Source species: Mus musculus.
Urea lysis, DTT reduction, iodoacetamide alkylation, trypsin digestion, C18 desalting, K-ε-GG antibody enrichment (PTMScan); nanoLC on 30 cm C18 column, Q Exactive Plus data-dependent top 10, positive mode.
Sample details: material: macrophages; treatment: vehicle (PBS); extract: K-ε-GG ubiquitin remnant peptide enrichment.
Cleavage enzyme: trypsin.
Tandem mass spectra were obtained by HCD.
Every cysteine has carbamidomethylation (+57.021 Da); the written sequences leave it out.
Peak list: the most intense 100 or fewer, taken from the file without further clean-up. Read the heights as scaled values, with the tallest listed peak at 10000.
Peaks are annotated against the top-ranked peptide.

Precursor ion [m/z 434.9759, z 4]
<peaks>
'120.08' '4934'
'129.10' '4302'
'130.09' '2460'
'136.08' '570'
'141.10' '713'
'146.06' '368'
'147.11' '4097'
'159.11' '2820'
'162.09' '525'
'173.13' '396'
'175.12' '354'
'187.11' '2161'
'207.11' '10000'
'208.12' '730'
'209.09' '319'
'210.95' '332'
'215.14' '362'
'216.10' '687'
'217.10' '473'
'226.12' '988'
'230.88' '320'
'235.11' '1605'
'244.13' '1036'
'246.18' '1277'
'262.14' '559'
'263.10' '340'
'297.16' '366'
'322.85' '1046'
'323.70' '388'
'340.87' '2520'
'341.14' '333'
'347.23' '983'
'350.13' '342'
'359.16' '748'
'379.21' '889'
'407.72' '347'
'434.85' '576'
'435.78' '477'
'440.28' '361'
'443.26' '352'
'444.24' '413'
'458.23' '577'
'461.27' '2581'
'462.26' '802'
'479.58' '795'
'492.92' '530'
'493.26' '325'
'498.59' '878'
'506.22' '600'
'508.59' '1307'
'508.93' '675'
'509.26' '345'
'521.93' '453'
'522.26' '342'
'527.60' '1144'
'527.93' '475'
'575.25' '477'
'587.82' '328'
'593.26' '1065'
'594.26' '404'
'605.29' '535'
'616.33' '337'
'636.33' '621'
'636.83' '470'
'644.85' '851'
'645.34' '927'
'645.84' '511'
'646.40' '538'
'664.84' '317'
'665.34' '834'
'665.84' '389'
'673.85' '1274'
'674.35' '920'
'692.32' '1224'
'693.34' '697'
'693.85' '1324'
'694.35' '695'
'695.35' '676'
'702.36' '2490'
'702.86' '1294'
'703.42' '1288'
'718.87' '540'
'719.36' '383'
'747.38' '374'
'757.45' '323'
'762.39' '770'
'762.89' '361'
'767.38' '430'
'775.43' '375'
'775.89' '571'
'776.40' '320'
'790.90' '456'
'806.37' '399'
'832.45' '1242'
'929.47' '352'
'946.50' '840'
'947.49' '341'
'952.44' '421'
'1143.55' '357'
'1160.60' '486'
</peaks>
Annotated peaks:
207.11,int. SF-28
120.08,immonium F
129.10,y1-18
147.11,y1
159.11,a2
461.27,y4
702.36,y11(2+)
130.09,y1-17
187.11,b2
235.11,int. SF
693.85,y11-17(2+)
702.86,y11(2+) isotope
703.42,y5
246.18,y2
832.45,y6
692.32,b6
244.13,int. DK
347.23,y3
644.85,y10(2+)
946.50,y7
359.16,int. DKD
208.12,int. SF-28 isotope
694.35,y11-17(2+) isotope
216.10,int. NT
636.33,y10-17(2+)
506.22,int. FDKD
458.23,int. DKDV
775.89,y12(2+)
1160.60,y9
217.10,int. SF-18
636.83,y10-17(2+) isotope
767.38,y12-17(2+)
444.24,y4-17
1143.55,y9-17
929.47,y7-17
443.26,y4-18
407.72,y6-18(2+)
350.13,int. SFD
263.10,int. FD
776.40,y12(2+) isotope
Putative peptide: VSFDKDVNEK[GG]NTVK
Conf.: 99%
Chemical formula: C74H121N21O27
Monoisotopic mass: 1735.8741 Da
Intensity explained: 62%
Cleavages seen: 12 of 13
From protein: Signal transducer and activator of transcription (Stat1, A0A087WSP5)
Protein positions: 362-375
Species: Mus musculus
Observed mass: 1735.874 Da
Residues the ladder does not order: V1-S2